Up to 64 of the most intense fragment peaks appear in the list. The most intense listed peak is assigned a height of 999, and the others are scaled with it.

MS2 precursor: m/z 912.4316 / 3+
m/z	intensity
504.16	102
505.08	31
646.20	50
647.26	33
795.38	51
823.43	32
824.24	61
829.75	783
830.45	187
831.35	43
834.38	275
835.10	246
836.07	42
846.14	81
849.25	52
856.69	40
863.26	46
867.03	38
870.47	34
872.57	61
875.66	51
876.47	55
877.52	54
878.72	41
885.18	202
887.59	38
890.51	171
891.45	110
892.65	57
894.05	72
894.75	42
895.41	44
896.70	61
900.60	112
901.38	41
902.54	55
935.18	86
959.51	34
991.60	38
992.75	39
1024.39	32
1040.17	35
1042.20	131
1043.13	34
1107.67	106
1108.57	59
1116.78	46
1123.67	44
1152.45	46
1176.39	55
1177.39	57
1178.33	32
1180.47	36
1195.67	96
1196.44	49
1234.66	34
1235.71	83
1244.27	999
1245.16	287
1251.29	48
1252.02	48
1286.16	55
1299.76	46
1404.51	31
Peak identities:
y4+: 504.16
y4+ iso1: 505.08
y7+: 795.38
y23+++: 829.75
y17++: 935.18
y18++: 991.60
y9+: 1024.39
y19++: 1042.20
b21-H2O++: 1107.67
y11+: 1180.47
y22++: 1195.67
y23++: 1244.27
Match: M(+15.99)TPSGYTLDQCIQTGVDNPGHPFIK [0.90]; alternatively MTP(+15.99)SGYTLDQCIQTGVDNPGHPFIK [0.05]
Formula: C119H183N31O39S2; Monoisotopic mass: 2734.2731 Da; Explained intensity: 40%; Bond coverage: 9 of 24; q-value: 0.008; Measured neutral mass: 2734.273 Da; Order not shown by the fragments: M1-T2, S4-Y6, D9-T14, G15-V16, D17-N18, P19-H21, P22-K25

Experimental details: Proteolysis was carried out with trypsin. Fragmentation = CID. Expect fragment mass errors of up to 0.5 m/z.